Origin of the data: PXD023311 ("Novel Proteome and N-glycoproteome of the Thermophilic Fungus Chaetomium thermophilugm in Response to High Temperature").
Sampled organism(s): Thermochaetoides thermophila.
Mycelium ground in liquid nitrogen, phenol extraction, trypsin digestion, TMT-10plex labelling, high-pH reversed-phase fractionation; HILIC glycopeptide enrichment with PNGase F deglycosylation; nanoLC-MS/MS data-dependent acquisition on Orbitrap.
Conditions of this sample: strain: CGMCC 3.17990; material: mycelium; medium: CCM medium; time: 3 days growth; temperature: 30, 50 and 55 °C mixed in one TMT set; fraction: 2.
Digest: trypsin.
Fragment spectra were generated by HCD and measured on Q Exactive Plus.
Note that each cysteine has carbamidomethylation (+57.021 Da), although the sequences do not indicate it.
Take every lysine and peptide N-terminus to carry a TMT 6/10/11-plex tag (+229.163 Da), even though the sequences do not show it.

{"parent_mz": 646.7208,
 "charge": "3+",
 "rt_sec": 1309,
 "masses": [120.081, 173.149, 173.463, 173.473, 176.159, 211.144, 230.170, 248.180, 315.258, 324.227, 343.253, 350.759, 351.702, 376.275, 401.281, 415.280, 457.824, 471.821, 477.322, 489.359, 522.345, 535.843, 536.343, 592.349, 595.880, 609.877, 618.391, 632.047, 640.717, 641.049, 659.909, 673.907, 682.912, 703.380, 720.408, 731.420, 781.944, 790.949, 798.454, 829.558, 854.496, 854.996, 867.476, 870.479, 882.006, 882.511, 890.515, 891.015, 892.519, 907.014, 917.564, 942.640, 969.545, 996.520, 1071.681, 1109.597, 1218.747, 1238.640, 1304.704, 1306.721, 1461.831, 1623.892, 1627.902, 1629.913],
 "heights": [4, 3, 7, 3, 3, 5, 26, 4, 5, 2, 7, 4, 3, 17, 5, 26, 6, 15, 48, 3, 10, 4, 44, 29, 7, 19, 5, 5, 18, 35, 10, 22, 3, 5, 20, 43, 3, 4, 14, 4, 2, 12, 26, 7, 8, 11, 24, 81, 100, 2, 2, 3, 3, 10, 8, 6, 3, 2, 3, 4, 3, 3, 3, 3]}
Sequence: IKELEFQDTK
Certainty: 99%
Elemental formula: C80[13C]12H151N16[15N]3O25; Theoretical neutral mass: 1937.1442 Da; Precursor mass error: -1.9 ppm; Explained intensity: 57%; Bond coverage: 9 of 9; Taxon: Chaetomium thermophilum; Residues the ladder does not order: none
Interpreted peaks:
Imm-F	120.081
tag ion	230.170
a1	315.258
b1	343.253
b2²⁺	350.759
y4-H2O²⁺	351.702
y1	376.275
b3²⁺	415.280
b4²⁺	471.821
y2	477.322
b5²⁺	536.343
y3	592.349
b6²⁺	609.877
parent-H2O³⁺	640.717
parent-NH3³⁺	641.049
b7²⁺	673.907
y4-NH3	703.380
y4	720.408
b8²⁺	731.420
b9²⁺	781.944
y9²⁺	798.454
b3	829.558
y5	867.476
b4	942.640
y6	996.520
b5	1071.681
y7	1109.597
b6	1218.747
y8	1238.640
b8	1461.831